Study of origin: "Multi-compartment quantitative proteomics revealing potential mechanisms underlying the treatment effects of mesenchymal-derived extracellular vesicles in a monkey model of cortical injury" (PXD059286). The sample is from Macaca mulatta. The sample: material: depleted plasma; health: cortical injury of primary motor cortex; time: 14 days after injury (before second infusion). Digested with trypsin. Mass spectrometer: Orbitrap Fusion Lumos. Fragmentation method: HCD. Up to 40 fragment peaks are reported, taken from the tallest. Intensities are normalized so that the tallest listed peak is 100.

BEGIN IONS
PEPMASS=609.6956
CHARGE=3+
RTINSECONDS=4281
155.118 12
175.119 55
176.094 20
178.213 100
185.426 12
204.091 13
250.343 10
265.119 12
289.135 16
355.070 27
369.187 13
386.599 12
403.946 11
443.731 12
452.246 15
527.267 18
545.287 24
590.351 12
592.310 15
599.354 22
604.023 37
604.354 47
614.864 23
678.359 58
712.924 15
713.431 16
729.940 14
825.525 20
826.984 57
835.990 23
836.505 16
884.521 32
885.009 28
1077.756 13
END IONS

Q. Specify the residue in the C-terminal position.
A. Arginine, R.

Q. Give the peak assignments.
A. 175.119 = y1, 599.354 = y5, 825.525 = y7, 729.940 = y12(2+), 835.990 = y14(2+), 369.187 = b3, 452.246 = b7(2+), 614.864 = b10(2+), 712.924 = b12(2+), 826.984 = b14(2+), 176.094 = b3-H2O(2+), 443.731 = b7-NH3(2+), 604.023 = prec-NH3(3+), 604.354 = prec-NH3(3+) iso1, 713.431 = b12(2+) iso1

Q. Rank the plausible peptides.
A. RPDRLQHVLLPVLDR
Estimated confidence: firm

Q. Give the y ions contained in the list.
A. y1, y5, y7, y12 and y14.

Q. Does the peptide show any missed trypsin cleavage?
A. Missed cleavage count: 1; located after R4.